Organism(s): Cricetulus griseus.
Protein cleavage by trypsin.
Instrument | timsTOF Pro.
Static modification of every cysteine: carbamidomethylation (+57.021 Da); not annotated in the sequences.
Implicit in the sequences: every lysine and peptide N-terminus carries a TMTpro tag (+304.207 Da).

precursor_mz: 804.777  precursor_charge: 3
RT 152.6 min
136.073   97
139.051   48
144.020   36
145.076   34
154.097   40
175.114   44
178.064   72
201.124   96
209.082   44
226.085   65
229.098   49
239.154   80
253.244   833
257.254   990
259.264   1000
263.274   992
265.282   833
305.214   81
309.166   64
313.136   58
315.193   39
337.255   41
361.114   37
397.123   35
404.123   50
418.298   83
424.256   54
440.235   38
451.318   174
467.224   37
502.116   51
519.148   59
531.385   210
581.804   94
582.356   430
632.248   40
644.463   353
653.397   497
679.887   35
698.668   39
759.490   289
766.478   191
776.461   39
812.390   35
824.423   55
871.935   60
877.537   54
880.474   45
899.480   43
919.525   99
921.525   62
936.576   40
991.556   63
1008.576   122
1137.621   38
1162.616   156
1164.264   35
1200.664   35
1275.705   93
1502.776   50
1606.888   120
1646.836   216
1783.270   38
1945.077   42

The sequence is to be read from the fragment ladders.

The precursor has m/z 804.777 and charge 3+, which gives a neutral mass of 2411.309 Da.

Reading from the C-terminal end, the y series starts at water plus a proton (19.018):
y1 451.318: +432.300 = K(+304.21)
y2 582.356: +131.038 = M
y3 653.397: +71.041 = A
y4 766.478: +113.081 = L/I
y6 1008.576: +242.098 = perhaps N + Q (order unknown)
y7 1137.621: +129.045 = E
End of the y ladder to MH+: 1274.70 = an unassigned stretch

The b series goes from the N-terminus, and its starting value is a proton (1.007):
b1 418.298: +417.291 = L/I with the terminal +304.21
b2 531.385: +113.087 = L/I
b3 644.463: +113.078 = L/I
b4 759.490: +115.027 = D
b5 919.525: +160.035 = C(+57.02)
b7 1162.616: +243.091 = perhaps D + Q, or E + N, or G + W (order unknown)
b8 1275.705: +113.089 = L/I
b 1646.836: +371.131 = an unassigned stretch

Sequence with mass gaps: LLLDC<gap 243.091>LE<gap 242.098>LAMK. Read L as L or I.

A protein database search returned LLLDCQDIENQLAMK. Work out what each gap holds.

243.091 Da is QD, whose residues add up to 243.086.
242.098 Da is NQ, whose residues add up to 242.102.
Peptide mass: 2411.305 Da (calculated).

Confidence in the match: 99%
Marked peaks: 451.318 [y1], 582.356 [y2], 653.397 [y3], 766.478 [y4], 1008.576 [y6], 1137.621 [y7], 418.298 [b1], 531.385 [b2], 644.463 [b3], 759.490 [b4], 919.525 [b5], 1162.616 [b7], 1275.705 [b8], 1646.836 [b11], 991.556 [y6-NH3], 404.123 [int(DCQ)], 519.148 [int(DCQD)], 305.214 [cleaved tag]